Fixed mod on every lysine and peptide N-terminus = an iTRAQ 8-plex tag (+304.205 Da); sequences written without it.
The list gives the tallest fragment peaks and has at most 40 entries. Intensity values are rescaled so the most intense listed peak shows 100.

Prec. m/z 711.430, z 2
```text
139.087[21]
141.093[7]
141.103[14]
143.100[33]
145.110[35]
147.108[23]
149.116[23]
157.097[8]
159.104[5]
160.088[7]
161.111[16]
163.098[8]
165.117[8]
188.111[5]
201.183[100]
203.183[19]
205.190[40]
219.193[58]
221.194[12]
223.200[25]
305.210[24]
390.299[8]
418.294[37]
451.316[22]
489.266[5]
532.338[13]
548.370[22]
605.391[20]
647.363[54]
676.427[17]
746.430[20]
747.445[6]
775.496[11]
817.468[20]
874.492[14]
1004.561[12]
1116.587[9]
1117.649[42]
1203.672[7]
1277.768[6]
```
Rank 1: LNDVAGPK
Match confidence: 99%
Elemental formula: C49[13C]14H108N16[15N]2O18; Theoretical neutral mass: 1420.8499 Da; Bond coverage: 7 of 7; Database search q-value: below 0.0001; From protein: Heparin binding growth factor (A0A3Q1FMZ3); Protein's organism: Acanthochromis polyacanthus; Order not fixed by the main ion series: none
Peak identities: b3 (647.363), b1 (418.294), tag ion (305.210), y2 (548.370), y1 (451.316), y3 (605.391), b4 (746.430), b5 (817.468), y4 (676.427), b6 (874.492), b2 (532.338), y7 (1004.561), y5 (775.496), a1 (390.299)

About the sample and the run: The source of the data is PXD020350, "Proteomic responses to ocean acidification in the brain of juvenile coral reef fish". Material from Acanthochromis polyacanthus was analysed. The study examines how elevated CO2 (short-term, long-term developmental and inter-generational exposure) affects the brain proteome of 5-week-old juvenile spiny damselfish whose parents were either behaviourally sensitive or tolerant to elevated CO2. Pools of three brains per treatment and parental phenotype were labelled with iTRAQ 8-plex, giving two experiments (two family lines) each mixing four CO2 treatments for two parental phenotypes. Digest: trypsin. Mass spectrometer: Q Exactive HF.